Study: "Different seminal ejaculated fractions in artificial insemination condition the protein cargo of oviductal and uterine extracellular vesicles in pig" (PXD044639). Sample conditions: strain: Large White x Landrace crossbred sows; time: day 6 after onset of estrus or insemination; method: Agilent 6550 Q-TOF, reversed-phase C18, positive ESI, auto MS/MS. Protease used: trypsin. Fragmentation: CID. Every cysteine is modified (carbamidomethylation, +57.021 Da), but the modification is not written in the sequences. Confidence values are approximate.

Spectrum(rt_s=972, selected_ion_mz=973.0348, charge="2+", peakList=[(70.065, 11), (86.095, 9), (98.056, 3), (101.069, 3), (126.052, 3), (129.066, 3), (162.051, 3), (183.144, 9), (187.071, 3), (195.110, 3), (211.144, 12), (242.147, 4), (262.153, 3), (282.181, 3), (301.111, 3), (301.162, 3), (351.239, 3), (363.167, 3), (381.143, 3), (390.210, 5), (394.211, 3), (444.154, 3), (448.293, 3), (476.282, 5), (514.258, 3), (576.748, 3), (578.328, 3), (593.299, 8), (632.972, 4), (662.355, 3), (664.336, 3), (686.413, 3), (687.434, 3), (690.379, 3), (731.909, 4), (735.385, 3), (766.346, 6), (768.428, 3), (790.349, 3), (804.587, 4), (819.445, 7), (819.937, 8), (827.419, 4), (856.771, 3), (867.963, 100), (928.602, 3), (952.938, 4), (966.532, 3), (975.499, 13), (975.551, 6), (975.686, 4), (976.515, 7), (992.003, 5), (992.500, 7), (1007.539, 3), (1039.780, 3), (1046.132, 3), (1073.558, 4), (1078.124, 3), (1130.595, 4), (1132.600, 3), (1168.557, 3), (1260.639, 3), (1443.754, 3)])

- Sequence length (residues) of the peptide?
  The peptide is 20 residues long.

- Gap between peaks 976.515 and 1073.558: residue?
  Gap: 97.043 | Match: proline (P) | Residue mass: 97.053

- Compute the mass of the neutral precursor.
  1944.055 Da [(m/z − 1.00728) × 2].

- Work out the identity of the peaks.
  {"immonium P": 70.065, "immonium L/I": 86.095, "internal EG": 187.071, "b2+": 211.144, "y2+": 262.153, "internal PAI": 282.181, "internal PPPAI": 476.282, "y5+": 593.299, "y6+": 664.336, "b7+": 686.413, "y7+": 735.385, "y17++": 819.445, "y18++": 867.963, "y10+": 976.515, "y11+": 1073.558, "y12+": 1130.595, "y15+": 1443.754}

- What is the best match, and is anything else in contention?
    PLPPPAIEGPAAVAAPAYSR (0.99)

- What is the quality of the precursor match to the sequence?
  The expected m/z is 973.0307, making the error +4.2 ppm.